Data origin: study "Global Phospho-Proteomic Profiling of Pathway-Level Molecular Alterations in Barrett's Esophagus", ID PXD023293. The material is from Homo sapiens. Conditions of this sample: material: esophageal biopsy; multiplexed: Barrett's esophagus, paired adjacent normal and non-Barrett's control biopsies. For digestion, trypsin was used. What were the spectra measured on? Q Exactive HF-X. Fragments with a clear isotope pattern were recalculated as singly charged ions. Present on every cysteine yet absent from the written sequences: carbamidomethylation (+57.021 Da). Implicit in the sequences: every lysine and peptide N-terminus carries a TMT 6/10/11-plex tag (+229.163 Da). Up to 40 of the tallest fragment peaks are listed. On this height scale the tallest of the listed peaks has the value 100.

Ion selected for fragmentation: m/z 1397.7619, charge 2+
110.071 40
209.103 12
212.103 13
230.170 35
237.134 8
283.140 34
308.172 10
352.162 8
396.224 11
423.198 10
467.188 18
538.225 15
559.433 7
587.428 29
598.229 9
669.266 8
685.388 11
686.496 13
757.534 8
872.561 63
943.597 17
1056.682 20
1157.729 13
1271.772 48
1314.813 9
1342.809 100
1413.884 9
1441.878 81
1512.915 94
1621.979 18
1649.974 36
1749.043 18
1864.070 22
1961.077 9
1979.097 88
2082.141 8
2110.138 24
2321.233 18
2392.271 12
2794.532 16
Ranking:
#1 KVADALTNAVAHVDDMPNALSAL	99%
Modified residues: only the fixed ones
Calculated monoisotopic mass: 2793.5101 Da
Share of listed intensity explained: 97%
Bonds covered: 18 of 22
Protein match: Hemoglobin subunit alpha (HBA1, P69905)
Protein positions: 62-84
Measured neutral mass: 2793.509 Da
Cleavage: one end was not made by the enzyme
Order taken from the database: P17-N18, L20-L23
Marked peaks: 685.388 y7, 587.428 b1, 686.496 b2, 757.534 b3, 872.561 b4, 943.597 b5, 1056.682 b6, 1157.729 b7, 1271.772 b8, 1342.809 b9, 1441.878 b10, 1512.915 b11, 1649.974 b12, 1749.043 b13, 1864.070 b14, 1979.097 b15, 2110.138 b16, 2321.233 b18, 2392.271 b19, 1961.077 b15-H2O, 559.433 a1, 1314.813 a9, 1413.884 a10, 1621.979 a12, 2082.141 a16, 2794.532 parent, 209.103 int(AH), 212.103 int(PN), 237.134 int(HV), 283.140 int(PNA), 308.172 int(VAH), 352.162 int(HVD), 396.224 int(PNAL), 423.198 int(AHVD), 467.188 int(HVDD), 110.071 immonium H, 230.170 intact tag